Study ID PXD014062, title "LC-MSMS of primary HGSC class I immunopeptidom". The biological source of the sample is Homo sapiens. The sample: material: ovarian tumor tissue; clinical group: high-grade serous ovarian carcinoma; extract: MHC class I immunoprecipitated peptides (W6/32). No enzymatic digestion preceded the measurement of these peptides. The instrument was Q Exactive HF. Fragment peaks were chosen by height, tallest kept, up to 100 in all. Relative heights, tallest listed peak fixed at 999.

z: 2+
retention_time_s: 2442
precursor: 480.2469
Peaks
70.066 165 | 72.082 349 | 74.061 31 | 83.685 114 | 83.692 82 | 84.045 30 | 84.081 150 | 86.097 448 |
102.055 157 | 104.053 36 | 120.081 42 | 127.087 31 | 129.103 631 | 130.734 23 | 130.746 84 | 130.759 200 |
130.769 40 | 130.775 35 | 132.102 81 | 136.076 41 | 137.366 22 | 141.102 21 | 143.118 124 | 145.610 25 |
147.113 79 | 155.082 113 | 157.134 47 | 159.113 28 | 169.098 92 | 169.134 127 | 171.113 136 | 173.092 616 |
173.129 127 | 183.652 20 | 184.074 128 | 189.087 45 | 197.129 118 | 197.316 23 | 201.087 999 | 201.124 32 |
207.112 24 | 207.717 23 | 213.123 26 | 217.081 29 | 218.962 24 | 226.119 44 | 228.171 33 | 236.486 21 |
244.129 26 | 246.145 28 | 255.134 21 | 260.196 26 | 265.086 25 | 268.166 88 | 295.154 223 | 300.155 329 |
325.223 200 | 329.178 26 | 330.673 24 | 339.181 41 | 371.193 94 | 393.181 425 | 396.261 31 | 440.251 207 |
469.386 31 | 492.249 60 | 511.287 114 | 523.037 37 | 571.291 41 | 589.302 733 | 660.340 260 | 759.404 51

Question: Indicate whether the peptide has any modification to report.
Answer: None to report.

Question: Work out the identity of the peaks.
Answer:
265.086: y2 +DM
393.181: y3 +K
492.249: y4 +V
589.302: y5 +P
295.154: y5++
660.340: y6 +A
330.673: y6++
759.404: y7 +V
201.087: b2 +AE
300.155: b3 +V
371.193: b4 +A
571.291: y5-H2O
173.092: a2
141.102: int. AP-CO
143.118: int. VA-CO
169.098: int. AP
169.134: int. PV-CO
171.113: int. VA
197.129: int. PV
228.171: int. VK
244.129: int. KD
268.166: int. VAP
325.223: int. PVK
396.261: int. APVK
440.251: int. PVKD
70.066: imm. P
72.082: imm. V
84.045: imm. E-H2O
84.081: imm. K-NH3
102.055: imm. E
104.053: imm. M

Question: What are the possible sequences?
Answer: AEVAPVKDM
Probability: 99%